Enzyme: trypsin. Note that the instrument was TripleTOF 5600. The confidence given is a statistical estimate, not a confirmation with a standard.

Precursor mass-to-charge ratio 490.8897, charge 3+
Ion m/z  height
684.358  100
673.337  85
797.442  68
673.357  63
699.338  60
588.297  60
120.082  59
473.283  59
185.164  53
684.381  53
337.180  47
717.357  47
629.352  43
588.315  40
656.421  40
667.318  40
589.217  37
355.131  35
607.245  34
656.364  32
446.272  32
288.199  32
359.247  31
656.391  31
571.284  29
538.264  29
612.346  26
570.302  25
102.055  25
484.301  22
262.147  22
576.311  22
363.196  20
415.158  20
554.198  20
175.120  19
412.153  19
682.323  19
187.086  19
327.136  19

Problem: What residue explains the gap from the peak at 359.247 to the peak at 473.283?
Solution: Delta = 114.036; match: asparagine (N) (residue mass 114.043).

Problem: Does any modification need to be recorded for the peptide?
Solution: No.

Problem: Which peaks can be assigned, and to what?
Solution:
y6-H2O 699.338
imm(F) 120.082
y4 473.283
y6 717.357
y5 588.315
b5-H2O 589.217
b3-H2O 355.131
b5 607.245
y2 288.199
y3 359.247
y5-NH3 571.284
y5-H2O 570.302
a1 102.055
y1 175.120

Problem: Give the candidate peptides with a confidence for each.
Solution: ENEFSFEDNAIR
Confidence: 0.99
Alternatives: none in contention

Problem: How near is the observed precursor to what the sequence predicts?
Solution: The calculated m/z comes out at 490.8880, for an error of +3.4 ppm.